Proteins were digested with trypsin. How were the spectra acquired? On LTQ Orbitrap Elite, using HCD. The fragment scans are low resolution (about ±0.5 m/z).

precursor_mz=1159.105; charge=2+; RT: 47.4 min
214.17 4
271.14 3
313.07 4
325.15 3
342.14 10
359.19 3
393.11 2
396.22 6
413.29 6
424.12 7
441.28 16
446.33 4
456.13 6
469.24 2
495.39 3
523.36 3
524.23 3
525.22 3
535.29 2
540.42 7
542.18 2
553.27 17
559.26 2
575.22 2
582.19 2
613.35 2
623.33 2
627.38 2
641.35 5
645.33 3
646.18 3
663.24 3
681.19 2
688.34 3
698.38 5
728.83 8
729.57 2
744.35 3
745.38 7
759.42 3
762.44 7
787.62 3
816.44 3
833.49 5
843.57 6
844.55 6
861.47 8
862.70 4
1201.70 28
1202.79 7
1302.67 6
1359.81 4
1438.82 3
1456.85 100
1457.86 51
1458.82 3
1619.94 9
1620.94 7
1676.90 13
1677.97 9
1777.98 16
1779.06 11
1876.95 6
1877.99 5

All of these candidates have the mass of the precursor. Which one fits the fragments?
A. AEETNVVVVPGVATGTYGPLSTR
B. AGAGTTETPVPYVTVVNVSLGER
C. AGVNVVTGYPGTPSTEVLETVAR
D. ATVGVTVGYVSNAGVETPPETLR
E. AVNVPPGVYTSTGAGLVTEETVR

Candidate C. b and y ions matched: 1 for A, 0 for B, 19 for C, 1 for D and 1 for E.

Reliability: 0.99
Assigned peaks: 325.15 is b(4)-NH3, 342.14 is b(4), 413.29 is a(5), 424.12 is b(5)-NH3, 441.28 is b(5), 446.33 is y(4), 523.36 is b(6)-NH3, 540.42 is b(6), 575.22 is y(5), 613.35 is a(7), 623.33 is b(7)-H2O, 641.35 is b(7), 688.34 is y(6), 698.38 is b(8), 728.83 is y(14)++, 787.62 is y(7), 833.49 is a(9), 843.57 is b(9)-H2O, 844.55 is b(9)-NH3, 861.47 is b(9), 1201.70 is y(11), 1202.79 is y(11) isotope, 1302.67 is y(12), 1359.81 is y(13), 1438.82 is y(14)-H2O, 1456.85 is y(14), 1457.86 is y(14) isotope, 1619.94 is y(15), 1620.94 is y(15) isotope, 1676.90 is y(16), 1677.97 is y(16) isotope, 1777.98 is y(17), 1779.06 is y(17) isotope, 1876.95 is y(18), 1877.99 is y(18) isotope